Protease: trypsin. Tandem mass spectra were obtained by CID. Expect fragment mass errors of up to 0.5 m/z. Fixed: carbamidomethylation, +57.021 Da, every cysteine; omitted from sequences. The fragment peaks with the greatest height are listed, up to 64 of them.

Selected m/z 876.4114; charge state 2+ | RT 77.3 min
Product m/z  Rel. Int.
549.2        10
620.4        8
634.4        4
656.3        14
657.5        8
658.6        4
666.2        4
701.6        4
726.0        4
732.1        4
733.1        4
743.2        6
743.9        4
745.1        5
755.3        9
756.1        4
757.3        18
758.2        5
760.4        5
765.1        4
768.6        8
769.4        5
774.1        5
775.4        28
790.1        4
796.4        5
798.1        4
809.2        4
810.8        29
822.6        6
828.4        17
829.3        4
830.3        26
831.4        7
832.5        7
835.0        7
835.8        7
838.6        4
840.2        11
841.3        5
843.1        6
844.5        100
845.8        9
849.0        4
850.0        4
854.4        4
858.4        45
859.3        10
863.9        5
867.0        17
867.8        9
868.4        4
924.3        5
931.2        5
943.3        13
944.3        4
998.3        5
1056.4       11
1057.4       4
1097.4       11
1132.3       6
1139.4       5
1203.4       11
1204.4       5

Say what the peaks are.
775.4 → y13²⁺
757.3 → y6
828.4 → y7
943.3 → y8
1056.4 → y9
1203.4 → y10 or b11
549.2 → b5 or y4
620.4 → y5
1132.3 → b10
758.2 → y6 isotope
924.3 → b8
1057.4 → y9 isotope
809.2 → b7
829.3 → y7 isotope
944.3 → y8 isotope

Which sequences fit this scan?
SDFAQM(ox)LDAHANFLR
ID confidence: high, 99%

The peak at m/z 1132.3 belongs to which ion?
m/z 1132.3: b10, the first 10 residues (SDFAQMLDAH), charge 1+.